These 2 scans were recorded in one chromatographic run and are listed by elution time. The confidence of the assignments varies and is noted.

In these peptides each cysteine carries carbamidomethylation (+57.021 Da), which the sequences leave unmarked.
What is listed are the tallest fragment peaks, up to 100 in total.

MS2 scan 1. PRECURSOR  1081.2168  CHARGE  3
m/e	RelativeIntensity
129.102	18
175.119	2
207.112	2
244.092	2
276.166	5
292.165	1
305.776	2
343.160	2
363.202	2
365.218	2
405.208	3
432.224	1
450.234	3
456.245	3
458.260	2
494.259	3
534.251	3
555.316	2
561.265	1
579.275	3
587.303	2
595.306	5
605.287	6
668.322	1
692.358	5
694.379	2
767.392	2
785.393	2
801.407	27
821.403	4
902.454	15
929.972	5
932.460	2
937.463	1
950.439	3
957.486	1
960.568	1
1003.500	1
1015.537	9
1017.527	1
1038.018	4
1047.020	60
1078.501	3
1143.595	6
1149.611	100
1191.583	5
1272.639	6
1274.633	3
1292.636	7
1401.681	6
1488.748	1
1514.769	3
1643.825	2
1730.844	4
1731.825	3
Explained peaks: -
Sequences that fit: no confident match

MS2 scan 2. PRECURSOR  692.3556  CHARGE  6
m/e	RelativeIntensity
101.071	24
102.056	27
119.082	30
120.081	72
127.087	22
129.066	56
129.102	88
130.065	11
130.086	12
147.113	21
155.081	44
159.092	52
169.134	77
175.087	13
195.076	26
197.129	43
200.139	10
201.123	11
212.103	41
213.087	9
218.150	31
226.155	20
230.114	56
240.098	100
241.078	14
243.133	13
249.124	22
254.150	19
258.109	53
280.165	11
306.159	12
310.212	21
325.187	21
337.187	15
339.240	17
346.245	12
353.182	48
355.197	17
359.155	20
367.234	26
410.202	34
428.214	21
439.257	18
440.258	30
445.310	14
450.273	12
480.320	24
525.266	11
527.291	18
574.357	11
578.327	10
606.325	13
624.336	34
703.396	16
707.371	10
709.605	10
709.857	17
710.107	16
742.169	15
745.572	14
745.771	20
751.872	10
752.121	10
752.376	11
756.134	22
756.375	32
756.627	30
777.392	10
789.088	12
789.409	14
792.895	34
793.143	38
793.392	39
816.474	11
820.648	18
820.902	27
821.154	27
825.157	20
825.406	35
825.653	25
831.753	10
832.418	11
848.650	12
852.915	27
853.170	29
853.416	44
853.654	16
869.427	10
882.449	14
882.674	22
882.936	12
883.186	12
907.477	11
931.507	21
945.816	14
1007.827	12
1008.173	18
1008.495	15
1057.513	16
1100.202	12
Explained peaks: -
Sequences that fit: no confident match

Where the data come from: The sample was prepared from Homo sapiens. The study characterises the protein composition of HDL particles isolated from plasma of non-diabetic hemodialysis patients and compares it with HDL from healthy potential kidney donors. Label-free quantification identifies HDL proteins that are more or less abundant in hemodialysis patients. Recorded for this sample: material: HDL from plasma; clinical group: hemodialysis, non-diabetic. The proteins had been digested by trypsin. Spectra were acquired on Q Exactive.